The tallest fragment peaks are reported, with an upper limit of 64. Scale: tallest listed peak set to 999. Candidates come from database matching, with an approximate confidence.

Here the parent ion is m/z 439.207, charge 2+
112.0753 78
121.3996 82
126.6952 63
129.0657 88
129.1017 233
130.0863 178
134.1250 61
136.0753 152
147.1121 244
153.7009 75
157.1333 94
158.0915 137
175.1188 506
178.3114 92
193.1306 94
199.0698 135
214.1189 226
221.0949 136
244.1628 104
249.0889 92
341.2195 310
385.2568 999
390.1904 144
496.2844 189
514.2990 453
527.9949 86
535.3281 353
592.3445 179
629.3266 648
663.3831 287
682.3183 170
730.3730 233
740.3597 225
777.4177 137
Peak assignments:
175.1188 y1 +R
385.2568 y3 +PI
514.2990 y4 +E
629.3266 y5 +D
730.3730 y6 +T
249.0889 b2 +M[Oxidation]T
158.0915 y1-NH3
496.2844 y4-H2O
221.0949 a2
Assignment: M[Oxidation]TDEPIR (confidence 99%)
Mods: oxidation on M1; Formula: C35H60N10O14S; Calculated monoisotopic mass: 876.4011 Da; Bond coverage: 5 of 6; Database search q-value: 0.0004; Precursor neutral mass: 876.399 Da; Order not fixed by the main ion series: P5-I6
Apparently also in the isolation window: VNAGPPPPK (2+), giving y1 147.1121, b2 214.1189, y3 341.2195, y5 535.3281, y6 592.3445, y7 663.3831

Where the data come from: The sample was sourced from Arabidopsis thaliana. Sample conditions: treatment: anti-FLAG immunoprecipitation. Protease for the digest: trypsin. Acquisition details: instrument Orbitrap Fusion Lumos, fragmentation HCD.